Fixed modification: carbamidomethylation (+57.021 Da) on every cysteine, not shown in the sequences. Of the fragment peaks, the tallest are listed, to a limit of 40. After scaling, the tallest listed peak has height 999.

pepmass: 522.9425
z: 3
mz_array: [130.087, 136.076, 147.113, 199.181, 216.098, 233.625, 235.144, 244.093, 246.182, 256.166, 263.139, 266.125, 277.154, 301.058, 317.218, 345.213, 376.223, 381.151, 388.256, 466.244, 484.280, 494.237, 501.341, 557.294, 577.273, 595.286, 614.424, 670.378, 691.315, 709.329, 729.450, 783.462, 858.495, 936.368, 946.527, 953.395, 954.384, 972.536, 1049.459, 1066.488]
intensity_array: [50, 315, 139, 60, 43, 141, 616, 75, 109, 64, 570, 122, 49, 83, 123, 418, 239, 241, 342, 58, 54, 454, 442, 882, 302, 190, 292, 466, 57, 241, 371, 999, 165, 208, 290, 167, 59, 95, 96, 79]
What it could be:
  HQDITNEDLLAAVK, 99%
Mods: none | Molecular formula: C67H111N19O24 | Calculated monoisotopic mass: 1565.8049 Da | Share of listed intensity explained: 46% | Cleavages seen: 12 of 13 | From protein: Vacuolar-sorting protein SNF8 (LOC113499893, A0A7E5W7S4) | Taxon: Trichoplusia ni | Measured neutral mass: 1565.806 Da
Identified fragments:
147.11: y1
246.18: y2
317.22: y3
388.26: y4
501.34: y5
614.42: y6
729.45: y7
858.50: y8
972.54: y9
266.13: b2
381.15: b3
494.24: b4
595.29: b5
709.33: b6
953.40: b8
1066.49: b9
130.09: y1-17
577.27: b5-18
691.32: b6-18
936.37: b8-17
1049.46: b9-17
466.24: a4
216.10: internal-TN
244.09: internal-QD
256.17: internal-LAA

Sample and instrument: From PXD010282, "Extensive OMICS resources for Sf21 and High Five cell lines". Species in the dataset: Spodoptera frugiperda and Trichoplusia ni. Proteins were digested with trypsin. Peaks come from MaxQuant's processed lists, in which most multiply charged fragments are given as 1+.